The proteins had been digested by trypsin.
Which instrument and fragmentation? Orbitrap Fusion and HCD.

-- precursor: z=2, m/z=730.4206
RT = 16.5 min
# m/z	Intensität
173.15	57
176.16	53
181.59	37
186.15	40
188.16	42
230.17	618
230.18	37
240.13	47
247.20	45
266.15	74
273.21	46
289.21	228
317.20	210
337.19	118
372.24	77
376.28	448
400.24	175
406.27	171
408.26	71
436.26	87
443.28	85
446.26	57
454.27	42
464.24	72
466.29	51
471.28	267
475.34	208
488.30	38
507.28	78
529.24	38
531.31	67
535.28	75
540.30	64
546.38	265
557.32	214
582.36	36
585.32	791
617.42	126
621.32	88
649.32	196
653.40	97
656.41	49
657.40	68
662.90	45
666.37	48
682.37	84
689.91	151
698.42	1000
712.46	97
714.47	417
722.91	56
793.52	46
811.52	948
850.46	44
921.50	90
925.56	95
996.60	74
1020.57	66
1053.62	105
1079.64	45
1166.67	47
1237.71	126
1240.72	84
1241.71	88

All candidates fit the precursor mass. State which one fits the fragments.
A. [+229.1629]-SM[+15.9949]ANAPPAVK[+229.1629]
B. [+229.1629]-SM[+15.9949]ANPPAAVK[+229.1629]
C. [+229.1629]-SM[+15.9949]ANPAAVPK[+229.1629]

Option B: [+229.1629]-SM[+15.9949]ANPPAAVK[+229.1629].

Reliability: secure
Assigned peaks:
y1: 376.28
y2: 475.34
y3: 546.38
y4: 617.42
y5: 714.47
y6: 811.52
y6^2+: 406.27
y7: 925.56
y8: 996.60
b1: 317.20
b2: 464.24
b3: 535.28
b4: 649.32
y9-CH4SO: 1079.64
b2-CH4SO: 400.24
b3-CH4SO: 471.28
b4-CH4SO: 585.32
b5-CH4SO: 682.37
b7-CH4SO: 850.46
b8-CH4SO: 921.50
b9-CH4SO: 1020.57
a1: 289.21
a3: 507.28
a4: 621.32
parent-CH4SO^2+: 698.42
int PAA: 240.13
int PPA: 266.15
int PPAA: 337.19
int PPAAV: 436.26
intact tag: 230.17